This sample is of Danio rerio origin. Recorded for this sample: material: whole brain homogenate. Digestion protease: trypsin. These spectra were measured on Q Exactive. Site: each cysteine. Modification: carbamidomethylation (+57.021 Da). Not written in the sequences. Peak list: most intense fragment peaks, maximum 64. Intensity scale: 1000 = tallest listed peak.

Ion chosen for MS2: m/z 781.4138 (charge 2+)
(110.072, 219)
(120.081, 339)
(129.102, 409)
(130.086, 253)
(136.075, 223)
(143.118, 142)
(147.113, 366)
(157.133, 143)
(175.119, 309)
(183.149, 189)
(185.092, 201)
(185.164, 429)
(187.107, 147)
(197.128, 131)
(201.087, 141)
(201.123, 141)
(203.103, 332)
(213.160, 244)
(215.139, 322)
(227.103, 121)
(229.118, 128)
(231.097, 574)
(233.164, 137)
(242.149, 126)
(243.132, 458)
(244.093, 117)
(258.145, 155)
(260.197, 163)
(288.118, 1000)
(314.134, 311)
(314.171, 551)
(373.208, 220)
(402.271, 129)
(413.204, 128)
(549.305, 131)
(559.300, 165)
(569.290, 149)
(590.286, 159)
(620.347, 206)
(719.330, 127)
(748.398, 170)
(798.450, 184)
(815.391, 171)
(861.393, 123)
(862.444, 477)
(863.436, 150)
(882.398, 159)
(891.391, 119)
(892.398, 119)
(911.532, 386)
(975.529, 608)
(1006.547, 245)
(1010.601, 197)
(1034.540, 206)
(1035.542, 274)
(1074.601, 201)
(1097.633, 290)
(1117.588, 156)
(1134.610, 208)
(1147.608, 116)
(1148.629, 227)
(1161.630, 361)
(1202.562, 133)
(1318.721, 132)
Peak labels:
147.113 y1
260.197 y2
402.271 y4
549.305 y5
620.347 y6
748.398 y7
862.444 y8
975.529 y9
1074.601 y10
1161.630 y11
231.097 b2
288.118 b3
129.102 y1-18
130.086 y1-17
798.450 y8-64
911.532 y9-64
1010.601 y10-64
1097.633 y11-64
569.290 b6-18
203.103 a2
258.145 internal GLS
Best hit: TEGLSVLNQAM(ox)AAIK
Reliability: 99%
Runners-up: none in contention
Molecular formula: C66H116N18O23S; Error: -3.3 ppm; Backbone bonds with an ion: 12 of 14; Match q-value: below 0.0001; Protein: Eukaryotic translation initiation factor 2 subunit 1 (eif2s1b, Q9I9E9); Location: 245-259; Species: Danio rerio; Measured neutral mass: 1560.813 Da; Order taken from the database: T1-E2